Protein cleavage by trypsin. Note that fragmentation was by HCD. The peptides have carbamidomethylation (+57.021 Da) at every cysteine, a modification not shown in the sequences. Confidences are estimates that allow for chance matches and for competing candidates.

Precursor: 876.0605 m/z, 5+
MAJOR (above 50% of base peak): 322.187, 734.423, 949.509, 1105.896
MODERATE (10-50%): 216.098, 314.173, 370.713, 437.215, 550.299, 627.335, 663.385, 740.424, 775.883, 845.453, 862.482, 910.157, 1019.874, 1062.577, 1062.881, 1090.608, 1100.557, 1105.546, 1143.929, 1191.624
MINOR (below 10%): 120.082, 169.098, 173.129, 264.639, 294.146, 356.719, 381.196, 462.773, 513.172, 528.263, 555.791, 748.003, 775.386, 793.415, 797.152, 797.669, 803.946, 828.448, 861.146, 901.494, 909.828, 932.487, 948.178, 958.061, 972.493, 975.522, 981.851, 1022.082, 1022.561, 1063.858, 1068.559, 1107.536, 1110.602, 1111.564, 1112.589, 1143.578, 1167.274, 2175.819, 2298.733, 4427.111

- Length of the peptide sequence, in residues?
  38 residues.

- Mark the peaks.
  y8 949.509, y6 734.423, y2 322.187, y5 663.385, y9 1062.577, y4 550.299, b29³⁺ 1105.546, y7 862.482, b6 740.424, b5 627.335, int(NT) 216.098, b6²⁺ 370.713, y7-NH3 845.453, y3 437.215, y10 1191.624, b5²⁺ 314.173, b19²⁺ 1090.608, b8²⁺ 462.773, b18²⁺ 1022.082, y8-NH3 932.487, b10 1110.602, imm F 120.082, b3 381.196, b4 528.263, b17²⁺ 958.061, b24³⁺ 909.828, b16²⁺ 901.494, b4²⁺ 264.639

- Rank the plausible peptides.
  RSHFVLIAGEPLREPVIQHGPFVM[Oxidation]NTNEEISQAILDFR
Conf.: near certain

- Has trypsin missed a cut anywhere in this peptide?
  2 (after R1 and R13).

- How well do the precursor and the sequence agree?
  A theoretical m/z of 876.0580 puts the error at +2.9 ppm.

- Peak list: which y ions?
  y2, y3, y4, y5, y6, y7, y8, y9 and y10.